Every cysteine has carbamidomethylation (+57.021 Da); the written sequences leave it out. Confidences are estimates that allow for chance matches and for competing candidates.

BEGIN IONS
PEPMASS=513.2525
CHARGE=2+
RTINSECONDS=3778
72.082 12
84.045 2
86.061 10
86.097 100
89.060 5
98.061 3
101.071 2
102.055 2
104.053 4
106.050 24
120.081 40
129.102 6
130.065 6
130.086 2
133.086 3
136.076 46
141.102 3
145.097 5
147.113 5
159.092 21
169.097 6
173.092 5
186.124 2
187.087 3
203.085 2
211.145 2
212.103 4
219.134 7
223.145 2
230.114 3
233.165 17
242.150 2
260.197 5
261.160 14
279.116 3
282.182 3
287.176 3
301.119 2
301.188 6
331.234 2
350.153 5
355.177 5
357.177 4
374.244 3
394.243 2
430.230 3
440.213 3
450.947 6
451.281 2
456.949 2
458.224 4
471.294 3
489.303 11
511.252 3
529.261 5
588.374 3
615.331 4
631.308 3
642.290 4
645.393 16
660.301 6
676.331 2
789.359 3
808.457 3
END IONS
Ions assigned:
| m/z | ion |
|---|---|
| 86.097 | imm(L/I) |
| 104.053 | imm(M) |
| 106.050 | y1 |
| 120.081 | imm(F) |
| 145.097 | a2 |
| 173.092 | b2 |
| 203.085 | int AM |
| 219.134 | y2 |
| 233.165 | int FI-28 |
| 242.150 | int GLA |
| 261.160 | int FI |
| 279.116 | int MF |
| 350.153 | int AMF |
| 357.177 | int DGLA |
| 430.230 | a5 |
| 440.213 | b5-18 |
| 458.224 | b5 |
| 511.252 | b6-18 |
| 529.261 | b6 |
| 642.290 | b7-18 |
| 660.301 | b7 |
| 789.359 | b8-18 |
First choice: ATDGLAMFIS (98%)
Chemical formula: C45H72N10O15S
Matched intensity: 53%
Bonds covered: 6 of 9
Organism: Synechocystis sp.
Observed mass: 1024.490 Da

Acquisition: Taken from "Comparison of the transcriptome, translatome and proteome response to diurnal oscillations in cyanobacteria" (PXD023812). Sample origin: Synechocystis sp. PCC 6803 substr. GT-I. Recorded for this sample: strain: PCC 6803 substrain GT-I; material: cells; medium: BG-11; setting: turbidostat photobioreactor, artificial day-night light regime, 7% CO2. Proteins were proteolysed with trypsin. Setup: Q Exactive HF, HCD.